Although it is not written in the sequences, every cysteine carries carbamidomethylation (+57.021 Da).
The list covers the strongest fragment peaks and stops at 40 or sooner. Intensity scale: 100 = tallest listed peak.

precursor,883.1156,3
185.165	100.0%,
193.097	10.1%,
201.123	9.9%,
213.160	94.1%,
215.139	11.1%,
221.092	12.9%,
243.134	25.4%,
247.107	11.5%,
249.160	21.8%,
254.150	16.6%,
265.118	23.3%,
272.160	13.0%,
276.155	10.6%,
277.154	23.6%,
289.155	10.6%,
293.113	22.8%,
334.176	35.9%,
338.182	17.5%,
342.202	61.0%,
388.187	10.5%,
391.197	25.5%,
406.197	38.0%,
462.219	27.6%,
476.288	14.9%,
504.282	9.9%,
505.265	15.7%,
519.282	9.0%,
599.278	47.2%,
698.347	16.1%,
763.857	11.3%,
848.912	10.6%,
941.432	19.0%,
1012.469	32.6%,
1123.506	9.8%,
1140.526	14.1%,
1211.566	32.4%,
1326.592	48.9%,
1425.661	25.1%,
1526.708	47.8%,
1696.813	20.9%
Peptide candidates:
1. VLEYLGYLGITVDAQANEVHGEEK (very high)
Modifications: none
Monoisotopic mass: 2646.3177 Da
Precursor error: +2.7 ppm
Share of listed intensity explained: 94%
Source protein: Acetate kinase (ackA, C7GEX0)
Location: 342-365
Organism: Roseburia intestinalis
Precursor neutral mass: 2646.325 Da
Labelled peaks:
a2	185.165
b2	213.160
b3	342.202
y12	1326.592
y14	1526.708
y5	599.278
internal LEY	406.197
internal YLG	334.176
y9	1012.469
y11	1211.566
y4	462.219
internal GYLG	391.197
internal LE	243.134
y13	1425.661
internal YL	277.154
internal EY-CO	265.118
internal EY	293.113
internal YL-CO	249.160
y16	1696.813
y8	941.432
internal GIT-H2O	254.150
y6	698.347
b4	505.265
y10	1140.526
internal GIT	272.160
internal GY	221.092
y14++	763.857
internal IT	215.139
y16++	848.912
y2	276.155
internal LEY-H2O	388.187
internal GY-CO	193.097
internal TV	201.123
y10-NH3	1123.506
internal LEYL	519.282

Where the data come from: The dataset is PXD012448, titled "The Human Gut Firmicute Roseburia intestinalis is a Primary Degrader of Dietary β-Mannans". The analysed material came from Roseburia intestinalis L1-82. Mid-exponential cultures; bead-beating lysis, TCA precipitation, SDS-PAGE cut into five slices, in-gel tryptic digestion, C18 ZipTip desalting; nanoLC-MS/MS on Q Exactive; MaxQuant label-free quantification. Sample conditions: strain: L1-82; genome: PRJNA30005; medium: YCFA with 0.5% acetylated galactoglucomannan; time: mid-exponential phase. Enzymatic digestion was performed using trypsin. Acquisition: HCD on Q Exactive.